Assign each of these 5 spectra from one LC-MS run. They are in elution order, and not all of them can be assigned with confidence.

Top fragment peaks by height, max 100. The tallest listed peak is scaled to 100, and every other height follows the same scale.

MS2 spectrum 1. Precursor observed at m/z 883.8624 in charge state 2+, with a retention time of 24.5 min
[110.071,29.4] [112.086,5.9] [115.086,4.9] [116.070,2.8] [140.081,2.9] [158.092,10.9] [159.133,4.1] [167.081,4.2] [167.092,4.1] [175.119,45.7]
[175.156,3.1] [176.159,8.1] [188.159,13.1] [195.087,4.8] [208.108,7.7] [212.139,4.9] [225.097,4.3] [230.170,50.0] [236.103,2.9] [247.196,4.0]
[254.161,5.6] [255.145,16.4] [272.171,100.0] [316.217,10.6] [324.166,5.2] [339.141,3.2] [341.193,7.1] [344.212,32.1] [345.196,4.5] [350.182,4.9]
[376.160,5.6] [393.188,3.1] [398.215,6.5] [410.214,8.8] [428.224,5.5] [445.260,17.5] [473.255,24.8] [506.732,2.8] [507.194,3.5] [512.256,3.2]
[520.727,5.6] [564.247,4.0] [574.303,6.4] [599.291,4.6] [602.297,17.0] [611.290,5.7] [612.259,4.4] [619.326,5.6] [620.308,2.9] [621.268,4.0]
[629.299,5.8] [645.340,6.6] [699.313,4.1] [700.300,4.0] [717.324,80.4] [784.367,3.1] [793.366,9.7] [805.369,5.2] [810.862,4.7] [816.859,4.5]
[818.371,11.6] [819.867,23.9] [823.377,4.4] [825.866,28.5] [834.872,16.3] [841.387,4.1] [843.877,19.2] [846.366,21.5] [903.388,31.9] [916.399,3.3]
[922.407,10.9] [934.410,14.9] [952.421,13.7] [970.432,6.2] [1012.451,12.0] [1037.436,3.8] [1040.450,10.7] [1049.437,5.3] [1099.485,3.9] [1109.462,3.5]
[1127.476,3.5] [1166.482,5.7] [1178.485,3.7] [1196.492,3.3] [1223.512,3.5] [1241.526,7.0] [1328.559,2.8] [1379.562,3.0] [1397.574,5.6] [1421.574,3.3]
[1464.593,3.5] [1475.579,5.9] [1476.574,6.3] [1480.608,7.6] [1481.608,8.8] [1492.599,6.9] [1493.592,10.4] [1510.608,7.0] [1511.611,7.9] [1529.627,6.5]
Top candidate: [TMT6plex]-NEEDEGHSNSS[Phospho]PR - 99%
Peaks accounted for:
| m/z | ion |
|---|---|
| 175.119 | y1 |
| 272.171 | y2 |
| 344.212 | b1 |
| 473.255 | b2 |
| 602.297 | b3 |
| 717.324 | b4 |
| 846.366 | b5 |
| 903.388 | b6 |
| 1040.450 | b7 |
| 520.727 | b7++ |
| 1127.476 | b8 |
| 564.247 | b8++ |
| 1241.526 | b9 |
| 621.268 | b9++ |
| 1328.559 | b10 |
| 158.092 | y1-NH3 |
| 254.161 | y2-H2O |
| 255.145 | y2-NH3 |
| 341.193 | y3-H3PO4 |
| 428.224 | y4-H3PO4 |
| 629.299 | y6-H3PO4 |
| 823.377 | y8-H3PO4 |
| 952.421 | y9-H3PO4 |
| 1196.492 | y11-H3PO4 |
| 699.313 | b4-H2O |
| 700.300 | b4-NH3 |
| 1109.462 | b8-H2O |
| 1223.512 | b9-H2O |
| 612.259 | b9-H2O++ |
| 1397.574 | b11-H3PO4 |
| 316.217 | a1 |
| 445.260 | a2 |
| 574.303 | a3 |
| 818.371 | a5 |
| 1012.451 | a7 |
| 1099.485 | a8 |
| 834.872 | precursor-H3PO4++ |
| 167.092 | internal-GH-CO |
| 195.087 | internal-GH |
| 225.097 | internal-HS |
| 339.141 | internal-HSN |
| 110.071 | imm. H |
| 112.086 | imm. R-NH3 |
| 230.170 | intact tag |

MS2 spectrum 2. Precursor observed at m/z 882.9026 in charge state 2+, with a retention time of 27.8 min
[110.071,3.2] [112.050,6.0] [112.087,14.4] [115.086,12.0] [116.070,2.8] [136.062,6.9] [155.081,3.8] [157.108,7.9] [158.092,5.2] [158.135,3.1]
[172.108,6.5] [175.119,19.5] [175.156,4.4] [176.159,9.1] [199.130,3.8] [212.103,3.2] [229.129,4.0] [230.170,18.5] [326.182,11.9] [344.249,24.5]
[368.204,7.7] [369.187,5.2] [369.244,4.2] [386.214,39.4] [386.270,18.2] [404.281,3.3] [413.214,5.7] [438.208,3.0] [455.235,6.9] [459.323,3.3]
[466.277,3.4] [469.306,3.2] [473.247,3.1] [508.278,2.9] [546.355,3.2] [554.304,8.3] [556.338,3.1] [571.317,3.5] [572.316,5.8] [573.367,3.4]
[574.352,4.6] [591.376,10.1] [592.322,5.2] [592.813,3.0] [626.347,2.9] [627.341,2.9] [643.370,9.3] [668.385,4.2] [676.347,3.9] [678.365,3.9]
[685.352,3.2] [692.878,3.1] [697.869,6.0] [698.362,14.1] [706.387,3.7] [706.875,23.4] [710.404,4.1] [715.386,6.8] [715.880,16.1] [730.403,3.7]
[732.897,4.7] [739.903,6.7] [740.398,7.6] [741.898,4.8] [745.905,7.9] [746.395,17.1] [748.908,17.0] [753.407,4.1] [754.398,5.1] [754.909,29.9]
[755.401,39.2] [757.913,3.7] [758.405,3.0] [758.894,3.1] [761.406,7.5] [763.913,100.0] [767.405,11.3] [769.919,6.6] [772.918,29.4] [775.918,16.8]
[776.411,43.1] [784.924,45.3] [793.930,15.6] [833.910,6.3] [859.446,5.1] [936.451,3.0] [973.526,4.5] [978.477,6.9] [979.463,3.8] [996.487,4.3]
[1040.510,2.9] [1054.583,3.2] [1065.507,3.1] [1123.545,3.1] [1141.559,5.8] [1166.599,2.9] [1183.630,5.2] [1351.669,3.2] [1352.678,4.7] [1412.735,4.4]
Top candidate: [TMT6plex]-RTSS[Phospho]SERVS[Phospho]PGGR - 50%; else [TMT6plex]-RTSSS[Phospho]ERVS[Phospho]PGGR - 40%
Peaks accounted for for the leading candidate:
| m/z | ion |
|---|---|
| 175.119 | y1 |
| 386.214 | y4 |
| 386.270 | b1 |
| 574.352 | b3 |
| 157.108 | y1-H2O |
| 158.092 | y1-NH3 |
| 368.204 | y4-H2O |
| 369.187 | y4-NH3 |
| 455.235 | y5-H3PO4 |
| 554.304 | y6-H3PO4 |
| 710.404 | y7-H3PO4 |
| 469.306 | b2-H2O |
| 556.338 | b3-H2O |
| 643.370 | b4-H3PO4 |
| 730.403 | b5-H3PO4 |
| 859.446 | b6-H3PO4 |
| 508.278 | b7-H3PO4++ |
| 459.323 | a2 |
| 546.355 | a3 |
| 833.910 | precursor-H3PO4++ |
| 112.087 | imm. R-NH3 |
| 230.170 | intact tag |

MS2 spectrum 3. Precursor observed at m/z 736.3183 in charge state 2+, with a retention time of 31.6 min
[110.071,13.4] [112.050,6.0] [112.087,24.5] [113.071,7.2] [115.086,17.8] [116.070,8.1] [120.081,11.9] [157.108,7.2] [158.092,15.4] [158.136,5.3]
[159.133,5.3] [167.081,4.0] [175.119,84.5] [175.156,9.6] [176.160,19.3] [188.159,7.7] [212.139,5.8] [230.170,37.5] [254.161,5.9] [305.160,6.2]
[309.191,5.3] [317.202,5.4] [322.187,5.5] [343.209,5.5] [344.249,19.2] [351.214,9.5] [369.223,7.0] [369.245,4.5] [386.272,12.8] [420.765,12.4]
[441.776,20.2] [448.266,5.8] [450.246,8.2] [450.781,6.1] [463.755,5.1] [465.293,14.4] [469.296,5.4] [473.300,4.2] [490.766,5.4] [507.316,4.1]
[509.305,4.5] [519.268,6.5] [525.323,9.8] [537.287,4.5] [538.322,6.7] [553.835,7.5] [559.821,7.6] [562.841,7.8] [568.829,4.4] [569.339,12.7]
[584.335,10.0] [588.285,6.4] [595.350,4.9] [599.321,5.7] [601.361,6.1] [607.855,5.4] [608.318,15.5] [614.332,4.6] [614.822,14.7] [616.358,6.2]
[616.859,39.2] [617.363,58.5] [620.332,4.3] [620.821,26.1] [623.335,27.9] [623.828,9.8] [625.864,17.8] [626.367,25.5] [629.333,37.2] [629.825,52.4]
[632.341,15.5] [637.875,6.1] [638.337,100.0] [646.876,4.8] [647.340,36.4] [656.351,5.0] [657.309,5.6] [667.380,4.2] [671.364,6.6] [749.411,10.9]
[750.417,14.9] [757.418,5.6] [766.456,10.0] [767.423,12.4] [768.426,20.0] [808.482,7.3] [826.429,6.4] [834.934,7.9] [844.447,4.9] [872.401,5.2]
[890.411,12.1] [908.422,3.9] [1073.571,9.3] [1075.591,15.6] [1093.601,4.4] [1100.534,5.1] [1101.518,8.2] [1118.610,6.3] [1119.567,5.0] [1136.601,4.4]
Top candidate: [TMT6plex]-RSQSS[Phospho]S[Phospho]QFR - 85%; else [TMT6plex]-RSQS[Phospho]SS[Phospho]QFR - 5%
Peaks accounted for for the leading candidate:
| m/z | ion |
|---|---|
| 175.119 | y1 |
| 322.187 | y2 |
| 450.246 | y3 |
| 386.272 | b1 |
| 473.300 | b2 |
| 601.361 | b3 |
| 157.108 | y1-H2O |
| 158.092 | y1-NH3 |
| 305.160 | y2-NH3 |
| 519.268 | y4-H3PO4 |
| 584.335 | b3-NH3 |
| 671.364 | b4-NH3 |
| 757.418 | b5-H3PO4 |
| 112.087 | imm. R-NH3 |
| 120.081 | imm. F |
| 230.170 | intact tag |

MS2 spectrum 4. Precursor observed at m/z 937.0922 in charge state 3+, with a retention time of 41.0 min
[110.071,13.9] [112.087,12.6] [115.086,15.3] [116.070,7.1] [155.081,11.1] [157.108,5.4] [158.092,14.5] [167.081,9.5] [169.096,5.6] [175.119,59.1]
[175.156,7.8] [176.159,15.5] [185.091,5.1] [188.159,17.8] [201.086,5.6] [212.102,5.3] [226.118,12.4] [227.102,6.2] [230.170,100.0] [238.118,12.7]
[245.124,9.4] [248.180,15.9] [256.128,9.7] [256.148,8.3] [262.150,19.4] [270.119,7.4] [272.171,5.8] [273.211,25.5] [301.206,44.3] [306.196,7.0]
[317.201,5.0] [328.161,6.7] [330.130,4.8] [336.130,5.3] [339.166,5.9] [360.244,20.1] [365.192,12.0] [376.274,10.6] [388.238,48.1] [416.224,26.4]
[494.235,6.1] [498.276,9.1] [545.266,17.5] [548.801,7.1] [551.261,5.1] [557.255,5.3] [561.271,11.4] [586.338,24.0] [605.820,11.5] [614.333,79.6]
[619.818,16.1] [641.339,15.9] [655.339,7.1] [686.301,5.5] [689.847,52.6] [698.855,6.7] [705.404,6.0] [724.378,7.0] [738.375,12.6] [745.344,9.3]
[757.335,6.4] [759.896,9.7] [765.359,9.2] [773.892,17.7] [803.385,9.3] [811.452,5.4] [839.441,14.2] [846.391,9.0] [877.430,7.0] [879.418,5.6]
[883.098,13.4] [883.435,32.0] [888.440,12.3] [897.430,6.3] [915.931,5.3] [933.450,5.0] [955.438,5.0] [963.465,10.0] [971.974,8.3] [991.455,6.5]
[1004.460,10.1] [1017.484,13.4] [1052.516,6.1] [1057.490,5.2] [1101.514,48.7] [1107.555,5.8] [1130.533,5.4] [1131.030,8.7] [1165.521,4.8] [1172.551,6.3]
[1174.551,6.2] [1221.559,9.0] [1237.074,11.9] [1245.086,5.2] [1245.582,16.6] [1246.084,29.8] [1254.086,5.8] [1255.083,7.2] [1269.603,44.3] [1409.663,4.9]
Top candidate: [TMT6plex]-ASPEPQRENAS[Phospho]PAPGTTAEEAM[Oxidation]SR - 99%
Peaks accounted for:
| m/z | ion |
|---|---|
| 175.119 | y1 |
| 262.150 | y2 |
| 1165.521 | y11 |
| 301.206 | b1 |
| 388.238 | b2 |
| 614.333 | b4 |
| 839.441 | b6 |
| 498.276 | b7++ |
| 619.818 | b9++ |
| 655.339 | b10++ |
| 157.108 | y1-H2O |
| 158.092 | y1-NH3 |
| 245.124 | y2-NH3 |
| 416.224 | y4-CH4SO |
| 545.266 | y5-CH4SO |
| 745.344 | y7-CH4SO |
| 846.391 | y8-CH4SO |
| 1004.460 | y10-CH4SO |
| 1101.514 | y11-CH4SO |
| 1172.551 | y12-CH4SO |
| 1269.603 | y13-CH4SO |
| 1107.555 | b8-NH3 |
| 689.847 | b11-H3PO4++ |
| 738.375 | b12-H3PO4++ |
| 773.892 | b13-H3PO4++ |
| 273.211 | a1 |
| 360.244 | a2 |
| 586.338 | a4 |
| 811.452 | a6 |
| 226.118 | internal-APG |
| 238.118 | internal-PGT-H2O |
| 256.128 | internal-PGT |
| 330.130 | internal-AEE |
| 557.255 | internal-PGTTAE |
| 112.087 | imm. R-NH3 |
| 230.170 | intact tag |

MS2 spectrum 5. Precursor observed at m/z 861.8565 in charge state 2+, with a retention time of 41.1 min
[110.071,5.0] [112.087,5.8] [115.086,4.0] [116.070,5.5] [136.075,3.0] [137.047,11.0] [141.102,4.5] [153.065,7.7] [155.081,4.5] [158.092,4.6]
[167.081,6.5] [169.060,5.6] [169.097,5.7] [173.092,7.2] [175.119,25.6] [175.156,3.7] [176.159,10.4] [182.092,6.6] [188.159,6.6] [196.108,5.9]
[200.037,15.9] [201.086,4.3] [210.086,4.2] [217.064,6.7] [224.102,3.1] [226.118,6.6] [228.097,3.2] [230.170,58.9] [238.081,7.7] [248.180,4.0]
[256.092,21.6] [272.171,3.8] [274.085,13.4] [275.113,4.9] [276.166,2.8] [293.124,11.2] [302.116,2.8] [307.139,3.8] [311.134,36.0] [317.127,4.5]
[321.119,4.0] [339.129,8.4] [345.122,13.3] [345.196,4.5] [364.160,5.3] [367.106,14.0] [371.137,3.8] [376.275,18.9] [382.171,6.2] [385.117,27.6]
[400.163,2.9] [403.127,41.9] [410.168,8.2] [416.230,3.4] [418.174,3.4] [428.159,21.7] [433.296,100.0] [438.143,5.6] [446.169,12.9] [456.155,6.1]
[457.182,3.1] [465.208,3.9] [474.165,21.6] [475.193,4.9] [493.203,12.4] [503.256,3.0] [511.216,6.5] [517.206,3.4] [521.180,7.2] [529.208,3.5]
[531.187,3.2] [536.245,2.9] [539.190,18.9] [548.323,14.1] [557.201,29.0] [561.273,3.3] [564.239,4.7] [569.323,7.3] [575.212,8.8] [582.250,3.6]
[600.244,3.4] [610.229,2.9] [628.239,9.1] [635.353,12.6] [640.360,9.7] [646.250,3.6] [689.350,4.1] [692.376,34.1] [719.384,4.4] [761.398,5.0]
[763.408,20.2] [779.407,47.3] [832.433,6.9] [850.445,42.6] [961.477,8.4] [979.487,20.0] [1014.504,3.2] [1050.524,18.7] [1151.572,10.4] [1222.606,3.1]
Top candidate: [Acetyl]-SGS[Phospho]M[Oxidation]ATAEASGSDGK[TMT6plex] - 65%; else [Acetyl]-S[Phospho]GSM[Oxidation]ATAEASGSDGK[TMT6plex] - 35%
Peaks accounted for for the leading candidate:
| m/z | ion |
|---|---|
| 376.275 | y1 |
| 433.296 | y2 |
| 548.323 | y3 |
| 635.353 | y4 |
| 692.376 | y5 |
| 779.407 | y6 |
| 850.445 | y7 |
| 979.487 | y8 |
| 1050.524 | y9 |
| 1151.572 | y10 |
| 1222.606 | y11 |
| 761.398 | y6-H2O |
| 832.433 | y7-H2O |
| 961.477 | y8-H2O |
| 169.060 | b2-H2O |
| 256.092 | b3-H3PO4 |
| 403.127 | b4-H3PO4 |
| 474.165 | b5-H3PO4 |
| 575.212 | b6-H3PO4 |
| 646.250 | b7-H3PO4 |
| 155.081 | internal-AT-H2O |
| 173.092 | internal-AT |
| 201.086 | internal-AE |
| 230.170 | intact tag |

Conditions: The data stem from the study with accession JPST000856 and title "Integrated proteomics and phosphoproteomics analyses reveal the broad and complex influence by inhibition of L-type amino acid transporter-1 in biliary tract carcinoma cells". The sample is from Homo sapiens. Experimental condition: strain: KKU-100; material: biliary tract cancer cells; extract: IMAC phosphopeptide enrichment. Protease: trypsin. Analysis was carried out on Q Exactive.